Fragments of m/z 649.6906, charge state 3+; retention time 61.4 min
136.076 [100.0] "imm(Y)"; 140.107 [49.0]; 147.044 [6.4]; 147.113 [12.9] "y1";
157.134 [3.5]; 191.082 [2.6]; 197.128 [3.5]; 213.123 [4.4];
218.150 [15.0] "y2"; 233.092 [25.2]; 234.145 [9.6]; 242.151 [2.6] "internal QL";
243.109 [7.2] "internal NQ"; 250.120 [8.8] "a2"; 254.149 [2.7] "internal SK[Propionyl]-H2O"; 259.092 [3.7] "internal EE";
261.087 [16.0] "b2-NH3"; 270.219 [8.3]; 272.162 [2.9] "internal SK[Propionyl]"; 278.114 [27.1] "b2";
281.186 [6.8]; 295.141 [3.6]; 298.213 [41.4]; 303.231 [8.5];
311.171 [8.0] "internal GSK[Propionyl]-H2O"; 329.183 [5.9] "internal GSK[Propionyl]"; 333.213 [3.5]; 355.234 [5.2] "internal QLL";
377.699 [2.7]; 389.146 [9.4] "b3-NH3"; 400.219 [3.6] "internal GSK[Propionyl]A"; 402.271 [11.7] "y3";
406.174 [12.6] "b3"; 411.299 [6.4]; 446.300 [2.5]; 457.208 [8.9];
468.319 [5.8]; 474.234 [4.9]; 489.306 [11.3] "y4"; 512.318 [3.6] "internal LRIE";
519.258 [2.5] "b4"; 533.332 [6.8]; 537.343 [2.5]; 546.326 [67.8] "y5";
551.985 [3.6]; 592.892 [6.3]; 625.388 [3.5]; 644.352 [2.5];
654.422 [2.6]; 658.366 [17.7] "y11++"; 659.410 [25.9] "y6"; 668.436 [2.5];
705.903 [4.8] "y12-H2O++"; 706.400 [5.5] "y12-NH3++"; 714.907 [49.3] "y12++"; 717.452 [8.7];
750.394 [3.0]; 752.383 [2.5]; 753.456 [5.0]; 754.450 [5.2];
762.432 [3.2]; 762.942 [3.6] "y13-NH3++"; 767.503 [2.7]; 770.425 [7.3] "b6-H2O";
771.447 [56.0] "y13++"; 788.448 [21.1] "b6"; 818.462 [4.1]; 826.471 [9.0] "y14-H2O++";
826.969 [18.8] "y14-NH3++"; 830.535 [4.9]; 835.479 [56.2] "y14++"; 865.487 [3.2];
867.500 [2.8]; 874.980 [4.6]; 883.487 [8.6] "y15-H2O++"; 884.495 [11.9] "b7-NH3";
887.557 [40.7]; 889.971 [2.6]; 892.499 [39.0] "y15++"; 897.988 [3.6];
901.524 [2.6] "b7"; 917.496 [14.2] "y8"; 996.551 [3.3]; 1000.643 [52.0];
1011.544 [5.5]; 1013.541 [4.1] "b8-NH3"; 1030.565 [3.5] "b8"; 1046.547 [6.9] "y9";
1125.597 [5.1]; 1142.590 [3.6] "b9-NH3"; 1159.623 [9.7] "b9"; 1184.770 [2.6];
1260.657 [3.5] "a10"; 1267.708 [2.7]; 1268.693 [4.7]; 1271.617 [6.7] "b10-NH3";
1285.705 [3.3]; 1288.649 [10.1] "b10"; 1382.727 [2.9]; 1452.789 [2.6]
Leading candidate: YNQLLRIEEELGSK[Propionyl]AK
Confidence: probable, 90%
Competing matches: none close
Modified residues: propionylation on K14
Formula: C86H143N23O28
Precursor error: +1.4 ppm
From protein: Alpha-enolase (ENO1, P06733)
Residues whose order the peaks leave open: none

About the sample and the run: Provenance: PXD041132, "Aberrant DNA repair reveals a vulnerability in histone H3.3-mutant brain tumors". Material from Homo sapiens was analysed. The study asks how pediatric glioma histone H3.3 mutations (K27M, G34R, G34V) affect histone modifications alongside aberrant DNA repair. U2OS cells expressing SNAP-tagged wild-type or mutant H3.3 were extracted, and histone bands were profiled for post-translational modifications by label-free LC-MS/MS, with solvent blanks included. enzyme=trypsin. Acquisition: HCD on Q Exactive HF.